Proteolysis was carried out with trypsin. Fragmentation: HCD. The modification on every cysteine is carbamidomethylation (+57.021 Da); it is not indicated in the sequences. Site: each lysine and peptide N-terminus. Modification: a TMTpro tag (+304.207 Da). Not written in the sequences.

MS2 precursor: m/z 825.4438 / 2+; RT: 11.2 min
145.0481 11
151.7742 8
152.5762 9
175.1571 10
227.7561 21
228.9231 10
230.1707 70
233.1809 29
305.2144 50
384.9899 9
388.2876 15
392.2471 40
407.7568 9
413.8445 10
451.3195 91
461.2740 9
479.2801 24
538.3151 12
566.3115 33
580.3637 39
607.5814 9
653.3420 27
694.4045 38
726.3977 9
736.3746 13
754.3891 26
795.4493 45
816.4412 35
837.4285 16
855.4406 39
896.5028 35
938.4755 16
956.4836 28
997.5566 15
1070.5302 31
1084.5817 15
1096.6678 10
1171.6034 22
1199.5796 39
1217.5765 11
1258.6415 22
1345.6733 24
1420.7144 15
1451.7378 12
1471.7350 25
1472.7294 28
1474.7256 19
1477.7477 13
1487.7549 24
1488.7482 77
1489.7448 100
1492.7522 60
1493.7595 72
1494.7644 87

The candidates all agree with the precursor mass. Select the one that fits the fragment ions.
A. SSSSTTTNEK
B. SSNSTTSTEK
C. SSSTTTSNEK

A, that is, SSSSTTTNEK.

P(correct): 99%
Peak identities: 451.3195 y1; 580.3637 y2; 694.4045 y3; 795.4493 y4; 896.5028 y5; 997.5566 y6; 1084.5817 y7; 1171.6034 y8; 1258.6415 y9; 392.2471 b1; 479.2801 b2; 566.3115 b3; 653.3420 b4; 754.3891 b5; 855.4406 b6; 956.4836 b7; 1070.5302 b8; 1199.5796 b9; 461.2740 b2-18; 736.3746 b5-18; 837.4285 b6-18; 938.4755 b7-18; 538.3151 a3; 726.3977 a5; 816.4412 prec-18^2; 305.2144 whole tag